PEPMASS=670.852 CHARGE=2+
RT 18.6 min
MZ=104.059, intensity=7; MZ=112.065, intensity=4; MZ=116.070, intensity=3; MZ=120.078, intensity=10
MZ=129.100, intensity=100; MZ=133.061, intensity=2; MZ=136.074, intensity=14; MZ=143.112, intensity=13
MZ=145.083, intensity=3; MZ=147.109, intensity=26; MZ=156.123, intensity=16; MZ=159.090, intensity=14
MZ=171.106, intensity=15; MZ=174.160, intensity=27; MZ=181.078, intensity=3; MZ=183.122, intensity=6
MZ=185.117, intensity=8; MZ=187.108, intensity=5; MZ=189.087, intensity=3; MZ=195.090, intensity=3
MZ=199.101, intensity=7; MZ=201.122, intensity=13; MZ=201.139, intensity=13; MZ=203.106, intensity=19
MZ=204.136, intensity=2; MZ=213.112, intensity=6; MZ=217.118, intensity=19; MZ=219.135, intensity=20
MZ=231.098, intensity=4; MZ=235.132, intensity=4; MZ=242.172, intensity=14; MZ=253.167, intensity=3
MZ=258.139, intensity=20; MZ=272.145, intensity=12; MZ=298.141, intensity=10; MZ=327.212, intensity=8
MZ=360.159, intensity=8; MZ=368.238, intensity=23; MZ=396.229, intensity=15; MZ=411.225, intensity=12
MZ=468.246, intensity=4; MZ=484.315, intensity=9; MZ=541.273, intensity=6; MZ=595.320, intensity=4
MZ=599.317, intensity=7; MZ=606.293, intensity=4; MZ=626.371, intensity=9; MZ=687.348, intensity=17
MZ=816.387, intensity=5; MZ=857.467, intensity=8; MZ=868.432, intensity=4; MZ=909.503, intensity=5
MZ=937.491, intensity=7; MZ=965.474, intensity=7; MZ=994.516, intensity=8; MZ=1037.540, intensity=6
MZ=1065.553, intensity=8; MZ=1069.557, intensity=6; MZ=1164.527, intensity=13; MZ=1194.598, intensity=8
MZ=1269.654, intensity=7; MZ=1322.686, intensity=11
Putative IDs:
  RDPATLPWGAEK (0.90)
PTMs: none
Elemental formula: C60H93N17O18
Intensity explained: 11%
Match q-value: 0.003
Peptide ends: one end was not made by the enzyme
Labelled peaks:
687.35 y6
159.09 immonium W
1065.55 b10
994.52 b9
1194.60 b11
937.49 b8
1069.56 y10
541.27 b5

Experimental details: Digestion enzyme: trypsin.